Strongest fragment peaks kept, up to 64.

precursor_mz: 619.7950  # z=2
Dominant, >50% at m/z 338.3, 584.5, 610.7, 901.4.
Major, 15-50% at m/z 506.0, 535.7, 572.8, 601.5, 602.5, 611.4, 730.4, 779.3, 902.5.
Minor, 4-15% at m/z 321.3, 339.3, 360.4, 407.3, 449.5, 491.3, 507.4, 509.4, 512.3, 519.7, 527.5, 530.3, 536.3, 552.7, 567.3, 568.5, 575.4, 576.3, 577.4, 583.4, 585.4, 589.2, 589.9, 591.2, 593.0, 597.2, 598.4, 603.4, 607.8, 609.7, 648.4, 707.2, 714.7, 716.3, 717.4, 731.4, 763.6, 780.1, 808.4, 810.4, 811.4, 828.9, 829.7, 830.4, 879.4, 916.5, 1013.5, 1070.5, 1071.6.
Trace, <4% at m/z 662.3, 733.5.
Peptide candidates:
* APGPSVYNDYR, probability 99%
Modifications: none; Elemental formula: C55H79N15O18; Precursor error: +2.2 ppm; Share of listed intensity explained: 52%; Bonds covered: 7 of 10; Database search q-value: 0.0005; Stretches of unproven order: S5-V6, N8-D9, Y10-R11
Fragment matches:
ion	m/z
y2	338.3
b9	901.4
y10^2+	584.5
p-H2O^2+	610.7
b9 isotope	902.5
y5	730.4
y9^2+	535.7
y8^2+	507.4
y9	1070.5
y10-H2O^2+	575.4
y5 isotope	731.4
b6-H2O	491.3
y8	1013.5
y4	567.3
b6	509.4
y2-NH3	321.3
y7	916.5

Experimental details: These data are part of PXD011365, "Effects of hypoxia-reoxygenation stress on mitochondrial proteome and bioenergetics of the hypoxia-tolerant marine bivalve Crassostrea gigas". Species sampled: Magallana gigas. Sample conditions: material: gill mitochondria; extract: phosphoprotein-enriched mitochondrial proteins. Peptides were produced with trypsin as the protease. Fragment masses are of low resolution, good to about 0.5 m/z.